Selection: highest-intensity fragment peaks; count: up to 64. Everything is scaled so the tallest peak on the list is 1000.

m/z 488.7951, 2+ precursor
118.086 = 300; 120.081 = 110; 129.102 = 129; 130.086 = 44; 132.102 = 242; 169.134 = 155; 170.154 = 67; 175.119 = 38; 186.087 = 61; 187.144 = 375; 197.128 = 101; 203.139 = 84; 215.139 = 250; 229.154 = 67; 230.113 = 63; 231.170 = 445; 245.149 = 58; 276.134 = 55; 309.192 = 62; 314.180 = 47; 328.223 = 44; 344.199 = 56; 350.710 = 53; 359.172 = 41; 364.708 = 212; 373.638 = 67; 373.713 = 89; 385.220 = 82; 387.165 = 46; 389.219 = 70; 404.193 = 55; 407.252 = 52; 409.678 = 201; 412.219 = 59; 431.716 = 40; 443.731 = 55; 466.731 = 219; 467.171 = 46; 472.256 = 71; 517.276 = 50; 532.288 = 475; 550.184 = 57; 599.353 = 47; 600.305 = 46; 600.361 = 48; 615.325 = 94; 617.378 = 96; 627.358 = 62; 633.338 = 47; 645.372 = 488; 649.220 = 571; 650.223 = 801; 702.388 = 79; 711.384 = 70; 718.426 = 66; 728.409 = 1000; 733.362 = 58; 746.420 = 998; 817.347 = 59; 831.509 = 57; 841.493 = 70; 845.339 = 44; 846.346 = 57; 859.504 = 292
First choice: KQGAFITLV
How sure: 0.99
Could also be: nothing close
Mods: none; Formula: C46H77N11O12; Measured neutral mass: 975.576 Da; Order not shown by the fragments: K1-G3
Interpreted peaks: b7-H2O at 728.409, b7 at 746.420, b6 at 645.372, b5 at 532.288, y2 at 231.170, internal-IT-CO at 187.144, y1 at 118.086, b8 at 859.504, internal-IT at 215.139, b7-H2O²⁺ at 364.708, F immonium at 120.081, internal-IT-H2O at 197.128, a6 at 617.378, b7²⁺ at 373.713, b4 at 385.220, internal-GAFI at 389.219, b8-H2O at 841.493, a7 at 718.426, b6-H2O at 627.358, internal-QG at 186.087, a8 at 831.509, internal-QGAF at 404.193, internal-GAF at 276.134, b3 at 314.180, internal-ITL at 328.223

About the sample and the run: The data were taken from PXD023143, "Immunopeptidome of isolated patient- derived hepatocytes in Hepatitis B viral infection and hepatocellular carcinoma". The sample analysed here came from Homo sapiens. Sample details: extract: HLA-I bound peptides (immunoprecipitation). There was no protease digestion in this experiment. The measurements used Orbitrap Fusion Lumos as the mass spectrometer and HCD for fragmentation.